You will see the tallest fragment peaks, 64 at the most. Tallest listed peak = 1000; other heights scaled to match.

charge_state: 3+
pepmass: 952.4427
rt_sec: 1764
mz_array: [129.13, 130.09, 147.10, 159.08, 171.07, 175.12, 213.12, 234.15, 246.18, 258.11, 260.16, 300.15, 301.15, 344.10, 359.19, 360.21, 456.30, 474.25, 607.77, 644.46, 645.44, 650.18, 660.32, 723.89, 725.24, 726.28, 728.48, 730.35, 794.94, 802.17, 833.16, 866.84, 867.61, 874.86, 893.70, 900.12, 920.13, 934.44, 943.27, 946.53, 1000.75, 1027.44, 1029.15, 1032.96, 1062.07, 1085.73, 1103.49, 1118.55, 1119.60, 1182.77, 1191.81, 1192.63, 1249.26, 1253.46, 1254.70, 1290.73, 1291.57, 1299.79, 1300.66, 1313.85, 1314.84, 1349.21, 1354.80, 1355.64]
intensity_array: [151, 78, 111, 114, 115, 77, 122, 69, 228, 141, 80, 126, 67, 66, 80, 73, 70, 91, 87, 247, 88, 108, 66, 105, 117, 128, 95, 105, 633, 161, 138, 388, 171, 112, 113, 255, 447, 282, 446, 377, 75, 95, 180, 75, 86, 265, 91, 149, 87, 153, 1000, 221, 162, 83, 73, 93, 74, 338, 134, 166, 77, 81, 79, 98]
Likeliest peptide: SAVTDPDLGHDGRVSSHCELESSSELK
Certainty: 0.90
Theoretical neutral mass: 2854.3039 Da; Intensity explained: 48%; Bonds covered: 11 of 26; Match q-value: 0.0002; Species: Mus musculus; Precursor neutral mass: 2854.306 Da; Order not shown by the fragments: S1-A2, P6-D7, H10-D11, G12-E21, S22-E25
Ion assignments:
mz,ion
129.13,y1-H2O
147.10,y1
159.08,b2
258.11,b3
260.16,y2
359.19,b4
456.30,b5-H2O
474.25,b5
650.18,y6
794.94,y22+++
833.16,y23+++
866.84,b17++ or y24+++
874.86,y16++
900.12,y25+++
946.53,precursor-H2O+++
1000.75,y18++
1029.15,y19++
1085.73,y20++
1103.49,b21++
1191.81,y22++
1249.26,y23++
1299.79,y24++
1349.21,y25++

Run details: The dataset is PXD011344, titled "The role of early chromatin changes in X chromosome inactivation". Biological source: Mus musculus. Conditions of this sample: strain: TX1072 female embryonic stem cell line or derived clone; material: embryonic stem cell nuclear extract; extract: anti-FLAG immunoprecipitation, on-bead digest. Protease for the digest: trypsin. Spectra were acquired by HCD fragmentation; the instrument was Orbitrap Fusion. Expect fragment mass errors of up to 0.5 m/z.